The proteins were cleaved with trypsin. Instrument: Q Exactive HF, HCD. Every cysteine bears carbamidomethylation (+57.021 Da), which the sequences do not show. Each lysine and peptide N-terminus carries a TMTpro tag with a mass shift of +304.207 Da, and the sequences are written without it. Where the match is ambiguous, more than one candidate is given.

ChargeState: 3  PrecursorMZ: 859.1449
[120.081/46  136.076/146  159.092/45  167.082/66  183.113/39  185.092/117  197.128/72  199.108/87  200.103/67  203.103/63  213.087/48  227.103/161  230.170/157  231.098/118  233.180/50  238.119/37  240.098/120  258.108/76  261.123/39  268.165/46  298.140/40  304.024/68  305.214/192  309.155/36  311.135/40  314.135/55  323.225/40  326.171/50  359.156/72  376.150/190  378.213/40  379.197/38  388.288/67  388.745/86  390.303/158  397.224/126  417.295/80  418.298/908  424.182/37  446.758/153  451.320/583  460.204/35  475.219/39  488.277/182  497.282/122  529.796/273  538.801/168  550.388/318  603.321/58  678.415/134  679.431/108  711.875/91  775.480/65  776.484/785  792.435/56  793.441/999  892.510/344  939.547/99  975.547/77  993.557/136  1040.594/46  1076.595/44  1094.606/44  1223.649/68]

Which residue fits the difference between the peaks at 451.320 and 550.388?
Gap 99.068: valine (V), residue mass 99.068.

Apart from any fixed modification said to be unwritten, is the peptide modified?
No modification to report.

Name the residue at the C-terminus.
Lysine, symbol K.

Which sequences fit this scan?
LPYDVTTEQALTYPEVK [0.99]

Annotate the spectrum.
451.320 y(1) | 550.388 y(2) | 679.431 y(3) | 776.484 y(4) | 388.745 y(4)++ | 939.547 y(5) | 1040.594 y(6) | 418.298 b(1) | 678.415 b(3) | 793.441 b(4) | 892.510 b(5) | 993.557 b(6) | 1094.606 b(7) | 1223.649 b(8) | 975.547 b(6)-H2O | 1076.595 b(7)-H2O | 390.303 a(1) | 185.092 int TT-H2O | 199.108 int PE-CO | 200.103 int QA | 203.103 int TT | 213.087 int TE-H2O | 227.103 int PE | 231.098 int TE | 240.098 int EQ-H2O | 258.108 int EQ | 261.123 int PY | 326.171 int PEV | 359.156 int TEQ | 376.150 int PYD | 460.204 int TTEQ | 475.219 int PYDV | 136.076 Imm-Y | 305.214 whole tag

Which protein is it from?
IQ motif containing GTPase activating protein 2 (Iqgap2, A0A8I6AM38), residues 1025 to 1041.